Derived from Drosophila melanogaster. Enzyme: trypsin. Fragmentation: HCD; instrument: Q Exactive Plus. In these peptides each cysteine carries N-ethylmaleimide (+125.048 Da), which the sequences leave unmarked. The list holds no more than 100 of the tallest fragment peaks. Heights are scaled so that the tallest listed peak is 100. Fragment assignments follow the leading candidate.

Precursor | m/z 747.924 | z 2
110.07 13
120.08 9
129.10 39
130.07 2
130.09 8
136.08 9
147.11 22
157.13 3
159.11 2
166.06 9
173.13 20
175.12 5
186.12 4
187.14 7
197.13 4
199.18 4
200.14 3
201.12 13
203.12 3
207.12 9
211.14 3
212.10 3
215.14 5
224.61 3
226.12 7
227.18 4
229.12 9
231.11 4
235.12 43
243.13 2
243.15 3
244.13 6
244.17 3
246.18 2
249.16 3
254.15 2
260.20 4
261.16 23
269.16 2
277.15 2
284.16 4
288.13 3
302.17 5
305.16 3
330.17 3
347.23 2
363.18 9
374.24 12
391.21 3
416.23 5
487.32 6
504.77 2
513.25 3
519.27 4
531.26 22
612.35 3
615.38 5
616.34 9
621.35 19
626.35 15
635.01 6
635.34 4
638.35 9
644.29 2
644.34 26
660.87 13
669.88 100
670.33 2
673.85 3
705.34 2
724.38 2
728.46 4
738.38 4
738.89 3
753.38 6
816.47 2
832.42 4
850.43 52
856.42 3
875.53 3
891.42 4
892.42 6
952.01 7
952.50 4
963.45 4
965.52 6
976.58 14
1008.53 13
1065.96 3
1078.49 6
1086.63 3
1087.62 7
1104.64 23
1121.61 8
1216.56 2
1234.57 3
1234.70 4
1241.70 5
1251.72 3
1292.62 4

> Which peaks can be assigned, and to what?
110.07 imm. H
120.08 imm. F
129.10 a(2)
130.09 y(1)-NH3
147.11 y(1)
197.13 int VP
199.18 int IL-CO
207.12 int PH-CO
227.18 int IL
235.12 int PH
243.15 y(2)-H2O
244.13 y(2)-NH3
254.15 b(3)
261.16 y(2)
363.18 int PHQ
374.24 y(3)
391.21 b(4)
487.32 y(4)
504.77 b(9) 2+
519.27 b(5)
612.35 y(10)-H2O 2+
615.38 y(5)
621.35 y(10) 2+
660.87 y(11)-H2O 2+
669.88 y(11) 2+
724.38 int PHQTFL
728.46 y(6)
875.53 y(7)
976.58 y(8)
1008.53 b(9)
1086.63 y(9)-H2O
1087.62 y(9)-NH3
1104.64 y(9)
1121.61 b(10)
1234.70 b(11)
1241.70 y(10)

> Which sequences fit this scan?
GVPHQTFLQILNK - firm, 99%

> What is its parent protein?
Farnesyl pyrophosphate synthase (Fpps, Q7KN61), residues 401 to 413.

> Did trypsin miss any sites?
No.